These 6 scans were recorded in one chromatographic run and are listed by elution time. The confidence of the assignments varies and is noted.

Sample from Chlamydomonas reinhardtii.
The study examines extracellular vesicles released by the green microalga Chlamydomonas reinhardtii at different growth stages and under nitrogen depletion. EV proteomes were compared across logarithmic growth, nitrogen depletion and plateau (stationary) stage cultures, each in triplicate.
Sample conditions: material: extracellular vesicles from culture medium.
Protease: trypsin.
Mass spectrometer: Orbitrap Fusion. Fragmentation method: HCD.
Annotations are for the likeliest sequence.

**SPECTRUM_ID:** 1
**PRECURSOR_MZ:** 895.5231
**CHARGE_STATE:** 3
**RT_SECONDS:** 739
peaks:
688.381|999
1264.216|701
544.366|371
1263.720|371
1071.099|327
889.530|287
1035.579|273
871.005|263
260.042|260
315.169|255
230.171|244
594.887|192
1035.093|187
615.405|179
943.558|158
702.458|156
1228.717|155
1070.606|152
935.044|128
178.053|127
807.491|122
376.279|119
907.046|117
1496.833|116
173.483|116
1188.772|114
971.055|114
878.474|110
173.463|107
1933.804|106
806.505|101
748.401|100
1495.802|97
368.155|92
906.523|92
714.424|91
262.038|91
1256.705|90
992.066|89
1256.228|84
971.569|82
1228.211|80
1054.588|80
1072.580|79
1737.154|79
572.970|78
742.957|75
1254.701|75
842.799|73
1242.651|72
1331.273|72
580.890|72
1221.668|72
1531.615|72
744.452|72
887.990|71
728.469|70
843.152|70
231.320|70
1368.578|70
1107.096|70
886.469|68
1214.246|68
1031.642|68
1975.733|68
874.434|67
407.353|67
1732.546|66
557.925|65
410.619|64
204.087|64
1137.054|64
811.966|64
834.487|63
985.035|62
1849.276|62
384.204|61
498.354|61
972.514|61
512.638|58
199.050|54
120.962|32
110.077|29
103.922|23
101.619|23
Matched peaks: 544.366 y3 | 1071.099 b14++ isotope | 889.530 precursor-NH3+++ | 871.005 b9++ | 230.171 intact tag | 594.887 b4++ | 1035.093 b13++ | 615.405 y4 | 943.558 y8 | 702.458 b2 | 1070.606 b14++ | 935.044 b11++ | 376.279 y1 | 1188.772 b4 | 806.505 b8++ | 748.401 y13++ | 1495.802 y13 | 906.523 b10++ | 1054.588 y9-H2O | 1072.580 y9 | 744.452 y5
Top candidate: [TMT6plex]-K[TMT6plex]DEK[TMT6plex]PPTQEAGAEAPAK[TMT6plex] as its M+1 isotope - 0.99

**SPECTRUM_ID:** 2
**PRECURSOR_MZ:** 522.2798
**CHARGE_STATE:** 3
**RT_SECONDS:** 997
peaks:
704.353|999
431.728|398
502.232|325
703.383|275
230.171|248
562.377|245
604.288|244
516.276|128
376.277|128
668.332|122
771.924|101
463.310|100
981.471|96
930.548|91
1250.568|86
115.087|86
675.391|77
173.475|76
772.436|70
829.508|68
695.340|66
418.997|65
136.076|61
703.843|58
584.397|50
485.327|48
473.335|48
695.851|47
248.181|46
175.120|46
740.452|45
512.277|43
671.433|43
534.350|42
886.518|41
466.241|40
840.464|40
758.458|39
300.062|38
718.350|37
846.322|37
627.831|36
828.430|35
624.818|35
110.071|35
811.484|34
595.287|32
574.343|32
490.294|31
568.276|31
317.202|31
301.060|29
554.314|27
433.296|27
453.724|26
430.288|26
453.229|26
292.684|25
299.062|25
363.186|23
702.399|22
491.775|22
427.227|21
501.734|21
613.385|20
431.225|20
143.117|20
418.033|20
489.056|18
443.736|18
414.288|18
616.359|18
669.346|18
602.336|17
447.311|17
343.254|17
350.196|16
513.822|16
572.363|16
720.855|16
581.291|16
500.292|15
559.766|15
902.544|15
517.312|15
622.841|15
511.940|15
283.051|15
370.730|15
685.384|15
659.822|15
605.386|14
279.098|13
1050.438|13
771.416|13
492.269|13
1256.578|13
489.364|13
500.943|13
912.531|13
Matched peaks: 431.728 y5++ | 703.383 b5 | 230.171 intact tag | 562.377 y3 | 516.276 precursor-H2O+++ | 376.277 y1 | 463.310 y2 | 675.391 a5 | 136.076 imm(Y) | 624.818 y9++ | 574.343 b4 | 568.276 y8++ | 317.202 b1 | 430.288 b2 | 350.196 y4++ | 559.766 y8-NH3++ | 517.312 b3
Top candidate: [TMT6plex]-SISGEYDVSK[TMT6plex] + a sodium ion in place of a proton (+21.982 Da) (site open) - 0.90

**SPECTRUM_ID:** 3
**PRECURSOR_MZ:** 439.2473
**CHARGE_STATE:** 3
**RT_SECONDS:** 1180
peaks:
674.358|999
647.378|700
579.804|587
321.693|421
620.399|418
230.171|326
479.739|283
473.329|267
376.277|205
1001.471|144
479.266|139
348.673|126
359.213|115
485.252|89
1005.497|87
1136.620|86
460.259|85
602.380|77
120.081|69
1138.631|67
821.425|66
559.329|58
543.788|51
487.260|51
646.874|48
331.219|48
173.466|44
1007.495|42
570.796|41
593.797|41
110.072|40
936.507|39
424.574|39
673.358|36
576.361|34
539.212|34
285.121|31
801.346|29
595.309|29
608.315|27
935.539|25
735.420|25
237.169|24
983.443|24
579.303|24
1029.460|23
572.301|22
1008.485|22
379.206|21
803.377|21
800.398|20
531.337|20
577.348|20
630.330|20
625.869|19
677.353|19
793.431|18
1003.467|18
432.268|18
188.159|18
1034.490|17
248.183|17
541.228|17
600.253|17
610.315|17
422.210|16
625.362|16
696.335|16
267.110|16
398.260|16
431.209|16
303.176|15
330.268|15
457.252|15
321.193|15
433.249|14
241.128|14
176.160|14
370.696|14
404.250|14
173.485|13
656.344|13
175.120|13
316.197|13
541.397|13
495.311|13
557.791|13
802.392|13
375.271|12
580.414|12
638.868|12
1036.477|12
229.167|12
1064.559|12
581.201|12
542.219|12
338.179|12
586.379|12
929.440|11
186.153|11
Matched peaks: 620.399 y3 | 230.171 intact tag | 473.329 y2 | 376.277 y1 | 479.266 y6++ | 359.213 b1 | 460.259 b2 | 120.081 imm(F) | 559.329 b3 | 331.219 a1 | 237.169 y2++ | 379.206 y4++ | 531.337 a3 | 432.268 a2 | 696.335 b4 | 433.249 precursor-H2O+++ | 370.696 y4-NH3++
Top candidate: [TMT6plex]-ETVDFPK[TMT6plex] with a sodium ion in place of a proton (+21.982 Da); the site is not settled - 0.90

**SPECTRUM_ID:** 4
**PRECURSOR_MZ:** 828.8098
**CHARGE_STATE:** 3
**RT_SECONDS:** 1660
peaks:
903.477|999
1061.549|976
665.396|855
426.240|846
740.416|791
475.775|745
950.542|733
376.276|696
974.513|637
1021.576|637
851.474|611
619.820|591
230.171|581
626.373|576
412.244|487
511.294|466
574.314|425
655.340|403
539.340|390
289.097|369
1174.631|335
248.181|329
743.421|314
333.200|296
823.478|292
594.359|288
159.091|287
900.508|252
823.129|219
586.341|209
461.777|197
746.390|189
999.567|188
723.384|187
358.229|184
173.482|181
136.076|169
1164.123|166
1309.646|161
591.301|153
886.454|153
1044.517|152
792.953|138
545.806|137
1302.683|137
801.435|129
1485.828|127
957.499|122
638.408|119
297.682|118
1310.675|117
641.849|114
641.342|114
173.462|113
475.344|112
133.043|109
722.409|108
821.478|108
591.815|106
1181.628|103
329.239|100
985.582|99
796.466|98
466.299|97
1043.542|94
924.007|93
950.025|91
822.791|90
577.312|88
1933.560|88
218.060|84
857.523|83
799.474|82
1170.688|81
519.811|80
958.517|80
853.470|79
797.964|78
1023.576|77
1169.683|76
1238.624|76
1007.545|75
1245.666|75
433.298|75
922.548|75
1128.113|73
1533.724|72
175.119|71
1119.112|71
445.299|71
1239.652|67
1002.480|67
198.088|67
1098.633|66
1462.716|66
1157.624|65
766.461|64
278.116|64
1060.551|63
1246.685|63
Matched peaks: none made
Top candidate: no reliable match

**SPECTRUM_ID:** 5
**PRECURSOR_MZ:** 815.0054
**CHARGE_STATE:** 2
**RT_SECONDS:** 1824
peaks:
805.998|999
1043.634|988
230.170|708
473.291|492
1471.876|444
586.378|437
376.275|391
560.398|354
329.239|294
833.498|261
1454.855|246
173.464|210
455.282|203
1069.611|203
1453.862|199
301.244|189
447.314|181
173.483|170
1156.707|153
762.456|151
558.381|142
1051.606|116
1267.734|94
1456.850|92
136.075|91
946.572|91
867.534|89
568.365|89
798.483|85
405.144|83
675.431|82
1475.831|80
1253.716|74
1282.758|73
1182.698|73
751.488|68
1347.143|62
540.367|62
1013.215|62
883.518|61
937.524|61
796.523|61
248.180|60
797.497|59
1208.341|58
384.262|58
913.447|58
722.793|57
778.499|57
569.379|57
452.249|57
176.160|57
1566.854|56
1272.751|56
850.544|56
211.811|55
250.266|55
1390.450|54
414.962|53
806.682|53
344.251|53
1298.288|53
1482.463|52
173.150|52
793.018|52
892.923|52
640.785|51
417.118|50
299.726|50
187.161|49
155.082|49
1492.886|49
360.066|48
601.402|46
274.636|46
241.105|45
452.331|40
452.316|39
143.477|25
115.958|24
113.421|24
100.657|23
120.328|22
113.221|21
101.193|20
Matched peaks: none made
Top candidate: no peptide assigned

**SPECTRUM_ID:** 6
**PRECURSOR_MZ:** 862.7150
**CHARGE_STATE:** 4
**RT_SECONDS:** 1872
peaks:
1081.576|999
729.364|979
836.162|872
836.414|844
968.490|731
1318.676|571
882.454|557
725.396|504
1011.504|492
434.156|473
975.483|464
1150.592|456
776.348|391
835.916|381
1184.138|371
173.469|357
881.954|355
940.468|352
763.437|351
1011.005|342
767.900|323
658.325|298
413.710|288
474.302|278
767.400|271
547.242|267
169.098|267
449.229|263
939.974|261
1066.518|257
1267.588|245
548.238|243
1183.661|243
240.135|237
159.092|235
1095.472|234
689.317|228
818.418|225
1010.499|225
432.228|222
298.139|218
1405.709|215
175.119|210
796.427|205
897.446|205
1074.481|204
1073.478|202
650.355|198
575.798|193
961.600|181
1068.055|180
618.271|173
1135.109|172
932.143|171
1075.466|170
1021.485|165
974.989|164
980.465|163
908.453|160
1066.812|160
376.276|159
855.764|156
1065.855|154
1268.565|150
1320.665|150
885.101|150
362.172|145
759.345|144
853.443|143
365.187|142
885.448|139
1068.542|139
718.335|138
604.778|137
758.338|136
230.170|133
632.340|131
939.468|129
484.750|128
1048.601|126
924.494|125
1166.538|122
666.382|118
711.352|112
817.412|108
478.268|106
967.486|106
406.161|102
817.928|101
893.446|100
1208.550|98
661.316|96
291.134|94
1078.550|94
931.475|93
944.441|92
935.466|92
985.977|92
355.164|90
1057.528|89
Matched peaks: 1081.576 b9 | 729.364 b5 | 968.490 b8 | 1318.676 y13 | 725.396 y7 | 1150.592 y11 | 658.325 b4 | 240.135 internal APA | 432.228 b2 | 298.139 internal PEA | 1405.709 y14 | 175.119 y1 | 796.427 y8 | 897.446 b7 | 575.798 y11++ | 1135.109 y23++ | 230.170 intact tag | 924.494 y9 | 711.352 b5-H2O | 478.268 internal PPPSV | 355.164 internal PEQ
Top candidate: [TMT6plex]-SDPEAPAALPPPSVTAIVVSPAPEQAPGEAPVR as its M+1 isotope - 0.90